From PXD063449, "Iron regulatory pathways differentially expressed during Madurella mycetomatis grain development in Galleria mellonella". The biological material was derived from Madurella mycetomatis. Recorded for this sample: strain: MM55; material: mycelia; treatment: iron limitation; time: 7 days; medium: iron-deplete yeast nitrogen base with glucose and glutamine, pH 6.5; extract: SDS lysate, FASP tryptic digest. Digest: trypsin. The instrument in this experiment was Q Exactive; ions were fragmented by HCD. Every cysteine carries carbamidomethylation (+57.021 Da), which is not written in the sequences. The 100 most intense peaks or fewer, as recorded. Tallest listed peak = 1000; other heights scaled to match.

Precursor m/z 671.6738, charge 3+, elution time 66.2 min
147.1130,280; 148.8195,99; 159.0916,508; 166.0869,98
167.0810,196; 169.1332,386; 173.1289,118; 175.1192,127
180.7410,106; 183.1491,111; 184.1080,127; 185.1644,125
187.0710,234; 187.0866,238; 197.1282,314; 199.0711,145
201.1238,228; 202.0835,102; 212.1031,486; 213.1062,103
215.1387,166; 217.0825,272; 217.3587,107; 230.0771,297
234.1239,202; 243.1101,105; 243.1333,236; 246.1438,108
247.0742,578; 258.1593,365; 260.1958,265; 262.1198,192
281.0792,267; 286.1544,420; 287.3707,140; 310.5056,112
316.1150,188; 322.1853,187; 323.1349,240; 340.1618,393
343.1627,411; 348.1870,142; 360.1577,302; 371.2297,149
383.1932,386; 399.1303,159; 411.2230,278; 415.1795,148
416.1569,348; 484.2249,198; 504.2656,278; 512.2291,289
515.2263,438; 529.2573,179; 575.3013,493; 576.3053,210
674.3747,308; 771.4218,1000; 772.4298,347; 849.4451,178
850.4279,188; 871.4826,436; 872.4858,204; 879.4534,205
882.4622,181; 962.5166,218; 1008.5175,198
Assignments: 147.1130 [y1], 260.1958 [y2], 504.2656 [y4], 575.3013 [y5], 674.3747 [y6], 771.4218 [y7], 286.1544 [b2], 515.2263 [b4], 371.2297 [y3-H2O], 882.4622 [y8-NH3], 258.1593 [a2], 316.1150 [internal ADE], 340.1618 [internal PNQ], 343.1627 [internal NDI], 383.1932 [internal PVAD], 415.1795 [internal VADE], 416.1569 [internal WND], 159.0916 [imm. W], 576.3053 [y5 13C], 772.4298 [y7 13C]
Best candidate: VWNDIQFPNQPVADELK
How sure: 99%
Calculated monoisotopic mass: 2012.0003 Da
Bonds covered: 8 of 16
From protein: Eukaryotic translation initiation factor 2 subunit alpha (MMYC01_203606, A0A175W9H0)
Position in protein: 154-170
Species: Madurella mycetomatis
Measured neutral mass: 2012.000 Da
Order not fixed by the main ion series: V1-W2, N3-D4, I5-Q10, D14-E15